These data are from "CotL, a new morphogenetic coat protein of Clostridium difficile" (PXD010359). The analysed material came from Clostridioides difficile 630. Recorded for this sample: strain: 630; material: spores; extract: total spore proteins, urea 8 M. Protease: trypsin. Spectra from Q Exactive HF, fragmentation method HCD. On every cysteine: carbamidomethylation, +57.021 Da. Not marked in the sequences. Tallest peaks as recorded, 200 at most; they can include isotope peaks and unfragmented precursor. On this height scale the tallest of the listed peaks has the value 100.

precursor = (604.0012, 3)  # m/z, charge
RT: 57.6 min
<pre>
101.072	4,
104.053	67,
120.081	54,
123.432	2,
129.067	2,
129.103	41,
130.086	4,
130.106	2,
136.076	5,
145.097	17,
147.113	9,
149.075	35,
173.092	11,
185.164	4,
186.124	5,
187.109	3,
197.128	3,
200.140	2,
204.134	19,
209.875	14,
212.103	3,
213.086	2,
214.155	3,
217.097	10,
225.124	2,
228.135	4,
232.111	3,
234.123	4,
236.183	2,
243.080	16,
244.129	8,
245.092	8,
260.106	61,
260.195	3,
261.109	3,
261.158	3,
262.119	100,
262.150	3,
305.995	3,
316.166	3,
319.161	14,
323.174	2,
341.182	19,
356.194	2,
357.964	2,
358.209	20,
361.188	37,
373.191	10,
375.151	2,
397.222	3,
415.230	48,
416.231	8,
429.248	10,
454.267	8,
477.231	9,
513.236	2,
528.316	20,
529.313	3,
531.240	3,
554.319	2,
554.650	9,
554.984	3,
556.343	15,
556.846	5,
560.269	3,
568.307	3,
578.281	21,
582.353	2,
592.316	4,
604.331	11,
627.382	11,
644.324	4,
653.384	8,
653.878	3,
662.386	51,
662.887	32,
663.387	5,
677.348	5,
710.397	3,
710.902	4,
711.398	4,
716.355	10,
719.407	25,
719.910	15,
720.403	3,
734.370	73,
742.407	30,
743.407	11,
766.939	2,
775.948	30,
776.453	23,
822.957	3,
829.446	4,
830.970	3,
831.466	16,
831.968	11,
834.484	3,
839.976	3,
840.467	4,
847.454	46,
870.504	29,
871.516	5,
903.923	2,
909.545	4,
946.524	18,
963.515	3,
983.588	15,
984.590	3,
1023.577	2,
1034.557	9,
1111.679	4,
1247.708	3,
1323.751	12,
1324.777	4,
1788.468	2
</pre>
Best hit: MQINPDKIKDVIGPGGK
Confidence: 99%
Lower-ranked matches: none close
PTMs: none
Elemental formula: C79H136N22O24S
Calculated monoisotopic mass: 1808.9819 Da
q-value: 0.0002
Order not fixed by the main ion series: P5-D6
Identified fragments: 104.053 M immonium; 260.106 b2; 662.386 y13^2; 415.230 y5; 129.103 y1-H2O; 662.887 y13^2 M+1; 775.948 y15^2; 742.407 y8; 870.504 y9; 719.407 y14^2; 776.453 y15^2 M+1; 528.316 y6; 358.209 y4; 204.134 y2; 341.182 y4-NH3; 243.080 b2-NH3; 831.466 y16-NH3^2; 719.910 y14^2 M+1; 983.588 y10; 556.343 y11^2; 1323.751 y13; 743.407 y8 M+1; 627.382 y7; 831.968 y16-NH3^2 M+1; 373.191 b3; 147.113 y1; 244.129 y3-NH3; 416.231 y5 M+1; 653.384 y13-H2O^2; 454.267 internal PDKI; 186.124 y2-H2O; 556.846 y11^2 M+1; 663.387 y13^2 M+2; 228.135 internal IN; 101.072 Q immonium; 710.902 y14-NH3^2; 130.086 y1-NH3; 592.316 b10^2; 711.398 y14-NH3^2 M+1; 1111.679 y11; 232.111 a2; 984.590 y10 M+1; 261.109 b2 M+1; 830.970 y16-H2O^2; 710.397 y14-H2O^2; 839.976 y16^2; 212.103 internal NP; 653.878 y13-NH3^2; 187.109 y2-NH3; 261.158 y3; 766.939 y15-H2O^2; 200.140 internal IN-CO; 356.194 internal QIN; 213.086 internal PD; 130.106 y1-H2O M+1